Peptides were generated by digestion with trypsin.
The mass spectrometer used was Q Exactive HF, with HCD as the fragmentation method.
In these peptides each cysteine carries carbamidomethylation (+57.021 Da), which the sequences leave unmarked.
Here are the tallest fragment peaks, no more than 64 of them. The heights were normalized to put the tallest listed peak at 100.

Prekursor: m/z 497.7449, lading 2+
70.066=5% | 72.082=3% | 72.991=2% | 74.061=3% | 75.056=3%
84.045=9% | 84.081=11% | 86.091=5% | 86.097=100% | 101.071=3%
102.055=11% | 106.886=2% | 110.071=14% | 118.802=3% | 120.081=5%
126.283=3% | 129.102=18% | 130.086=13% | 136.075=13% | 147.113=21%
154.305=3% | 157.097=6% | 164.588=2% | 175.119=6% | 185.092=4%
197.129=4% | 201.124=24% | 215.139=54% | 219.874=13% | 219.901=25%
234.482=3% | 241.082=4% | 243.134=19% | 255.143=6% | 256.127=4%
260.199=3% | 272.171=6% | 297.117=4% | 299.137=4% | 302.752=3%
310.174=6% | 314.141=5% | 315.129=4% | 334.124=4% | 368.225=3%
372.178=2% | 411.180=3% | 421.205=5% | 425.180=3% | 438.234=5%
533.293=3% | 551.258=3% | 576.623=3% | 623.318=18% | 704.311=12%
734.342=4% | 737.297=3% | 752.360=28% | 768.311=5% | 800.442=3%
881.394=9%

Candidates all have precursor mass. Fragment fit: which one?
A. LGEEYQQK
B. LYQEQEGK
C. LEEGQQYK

Choice C (LEEGQQYK). Matching the b and y ions to the spectrum gives 2 for A, 2 for B and 8 for C.

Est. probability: 0.99
Peak assignments:
- 86.097: Imm-L/I
- 215.139: a2
- 752.360: y6
- 147.113: y1
- 243.134: b2
- 129.102: y1-H2O
- 623.318: y5
- 136.075: Imm-Y
- 130.086: y1-NH3
- 102.055: Imm-E
- 84.081: Imm-K-NH3
- 881.394: y7
- 84.045: Imm-E-H2O
- 310.174: y2
- 438.234: y3
- 421.205: y3-NH3
- 297.117: int(EGQ-H2O)
- 734.342: y6-H2O
- 315.129: int(EGQ)
- 411.180: b4-H2O
- 101.071: Imm-Q
- 372.178: b3